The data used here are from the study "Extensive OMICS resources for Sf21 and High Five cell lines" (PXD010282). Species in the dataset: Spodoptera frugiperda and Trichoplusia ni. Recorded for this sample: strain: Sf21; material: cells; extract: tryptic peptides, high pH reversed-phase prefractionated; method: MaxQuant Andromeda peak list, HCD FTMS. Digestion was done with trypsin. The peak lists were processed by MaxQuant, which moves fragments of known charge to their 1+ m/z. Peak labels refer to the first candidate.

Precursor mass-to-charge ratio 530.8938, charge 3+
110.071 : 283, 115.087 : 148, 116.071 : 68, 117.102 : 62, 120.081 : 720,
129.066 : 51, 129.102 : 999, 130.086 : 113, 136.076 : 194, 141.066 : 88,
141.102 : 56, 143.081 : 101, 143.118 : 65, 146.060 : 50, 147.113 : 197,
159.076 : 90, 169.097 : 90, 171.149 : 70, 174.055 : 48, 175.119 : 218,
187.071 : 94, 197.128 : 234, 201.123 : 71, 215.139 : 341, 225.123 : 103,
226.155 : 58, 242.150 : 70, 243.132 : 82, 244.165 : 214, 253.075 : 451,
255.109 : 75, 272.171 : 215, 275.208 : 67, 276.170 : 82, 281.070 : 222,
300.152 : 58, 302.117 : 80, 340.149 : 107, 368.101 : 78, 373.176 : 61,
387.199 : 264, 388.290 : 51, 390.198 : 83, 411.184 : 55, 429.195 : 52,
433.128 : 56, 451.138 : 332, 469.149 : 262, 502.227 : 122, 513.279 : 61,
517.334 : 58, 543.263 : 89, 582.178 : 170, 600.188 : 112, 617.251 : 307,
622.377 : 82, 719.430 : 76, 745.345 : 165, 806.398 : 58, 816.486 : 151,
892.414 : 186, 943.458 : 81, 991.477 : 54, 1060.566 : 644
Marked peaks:
mz,ion
116.071,y1
272.171,y2
387.199,y3
502.227,y4
617.251,y5
745.345,y6
373.176,y6²⁺
892.414,y7
991.477,y8
281.070,b2
368.101,b3
469.149,b4
600.188,b5
451.138,b4-H2O
582.178,b5-H2O
253.075,a2
276.170,int(FK)
110.071,Imm-H
120.081,Imm-F
Peptide: C(+39.99)HSTMVFKDDDRP
Conf.: more likely than not
Not ruled out: none close
Precursor neutral mass: 1589.660 Da